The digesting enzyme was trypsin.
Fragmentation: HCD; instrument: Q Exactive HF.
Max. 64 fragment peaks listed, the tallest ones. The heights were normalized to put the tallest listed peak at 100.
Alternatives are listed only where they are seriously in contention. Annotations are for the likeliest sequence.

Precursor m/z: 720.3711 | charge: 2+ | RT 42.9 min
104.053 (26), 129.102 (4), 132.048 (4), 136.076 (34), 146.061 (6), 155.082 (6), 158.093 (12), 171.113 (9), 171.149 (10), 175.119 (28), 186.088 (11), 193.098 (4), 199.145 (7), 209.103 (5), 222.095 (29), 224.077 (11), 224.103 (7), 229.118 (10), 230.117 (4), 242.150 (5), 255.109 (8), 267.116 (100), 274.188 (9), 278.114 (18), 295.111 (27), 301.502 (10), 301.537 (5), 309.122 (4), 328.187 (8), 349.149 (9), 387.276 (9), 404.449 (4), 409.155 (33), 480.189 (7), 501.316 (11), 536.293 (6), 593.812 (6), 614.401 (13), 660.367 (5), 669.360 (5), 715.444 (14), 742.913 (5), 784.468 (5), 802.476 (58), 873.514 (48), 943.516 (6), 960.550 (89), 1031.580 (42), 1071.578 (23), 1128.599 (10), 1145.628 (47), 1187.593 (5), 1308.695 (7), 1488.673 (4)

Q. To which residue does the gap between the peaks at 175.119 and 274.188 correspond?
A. A difference of 99.069 is observed; it matches valine (V), residue mass 99.068.

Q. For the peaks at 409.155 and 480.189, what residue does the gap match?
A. Gap: 71.034 | Match: alanine (A) | Residue mass: 71.037

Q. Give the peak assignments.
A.
175.119,y1
274.188,y2
387.276,y3
501.316,y4
614.401,y5
715.444,y6
802.476,y7
873.514,y8
960.550,y9
1031.580,y10
1145.628,y11
1308.695,y12
295.111,b2
409.155,b3
480.189,b4
158.093,y1-NH3
784.468,y7-H2O
943.516,y9-NH3
1128.599,y11-NH3
267.116,a2
186.088,internal NA
278.114,internal YN
349.149,internal YNA
104.053,imm. M
136.076,imm. Y

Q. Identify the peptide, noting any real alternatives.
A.
  MYNASASTLNLVR - very strong

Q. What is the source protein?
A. Phospho-2-dehydro-3-deoxyheptonate aldolase (OGH68_09270, A0ABY6I3V9), residues 162 to 174.

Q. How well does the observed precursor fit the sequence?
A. The mass error is +2.6 ppm, as the calculated m/z is 720.3692.

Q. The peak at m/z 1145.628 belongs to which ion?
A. The ion observed at m/z 1145.628 is y11. It represents the last 11 residues (NASASTLNLVR), charge 1+.

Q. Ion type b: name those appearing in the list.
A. b2, b3 and b4.